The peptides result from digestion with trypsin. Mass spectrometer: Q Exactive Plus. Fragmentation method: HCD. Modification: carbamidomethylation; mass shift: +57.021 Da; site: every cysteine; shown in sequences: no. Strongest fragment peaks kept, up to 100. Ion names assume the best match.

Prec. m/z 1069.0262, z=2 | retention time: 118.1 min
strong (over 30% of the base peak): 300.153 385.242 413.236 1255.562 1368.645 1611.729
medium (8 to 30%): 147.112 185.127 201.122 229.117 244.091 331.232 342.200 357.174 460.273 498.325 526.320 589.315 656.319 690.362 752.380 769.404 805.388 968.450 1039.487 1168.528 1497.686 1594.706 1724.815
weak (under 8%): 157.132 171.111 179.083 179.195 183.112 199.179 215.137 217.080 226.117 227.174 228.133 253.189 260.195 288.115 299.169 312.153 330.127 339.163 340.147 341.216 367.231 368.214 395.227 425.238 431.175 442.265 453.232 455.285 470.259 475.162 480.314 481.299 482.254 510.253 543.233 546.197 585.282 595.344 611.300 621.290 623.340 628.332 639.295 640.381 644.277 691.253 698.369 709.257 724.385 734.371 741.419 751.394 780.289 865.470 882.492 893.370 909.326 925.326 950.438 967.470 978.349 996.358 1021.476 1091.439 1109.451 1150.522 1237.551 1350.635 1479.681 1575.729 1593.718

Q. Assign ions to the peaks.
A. 147.11 y1, 260.20 y2, 331.23 y3, 460.27 y4, 589.32 y5, 690.36 y6, 805.39 y7, 968.45 y8, 1039.49 y9, 1168.53 y10, 1255.56 y11, 1368.65 y12, 1497.69 y13, 1611.73 y14, 1724.82 y15, 185.13 b2, 300.15 b3, 413.24 b4, 526.32 b5, 769.40 b7, 882.49 b8, 442.27 y4-H2O, 950.44 y8-H2O, 1021.48 y9-H2O, 1150.52 y10-H2O, 1237.55 y11-H2O, 1350.64 y12-H2O, 1479.68 y13-H2O, 1593.72 y14-H2O, 1594.71 y14-NH3, 395.23 b4-H2O, 623.34 b6-NH3, 751.39 b7-H2O, 752.38 b7-NH3, 157.13 a2, 385.24 a4, 498.33 a5, 183.11 internal LS-H2O, 199.18 internal LI-CO, 201.12 internal LS, 217.08 internal SE, 227.17 internal LI, 228.13 internal IN, 229.12 internal N[Deamidated]L, 244.09 internal NE, 288.12 internal SEA, 330.13 internal EEA, 339.16 internal INE-H2O, 341.22 internal LIN, 342.20 internal N[Deamidated]LI, 357.17 internal INE, 431.18 internal TEEA, 470.26 internal LINE, 475.16 internal DTEE

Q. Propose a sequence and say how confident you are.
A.
#1 LAN[Deamidated]LINELSEAYDTEEALK (99%)

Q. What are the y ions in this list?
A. y1, y2, y3, y4, y5, y6, y7, y8, y9, y10, y11, y12, y13, y14 and y15.

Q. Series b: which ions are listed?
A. b2, b3, b4, b5, b7 and b8.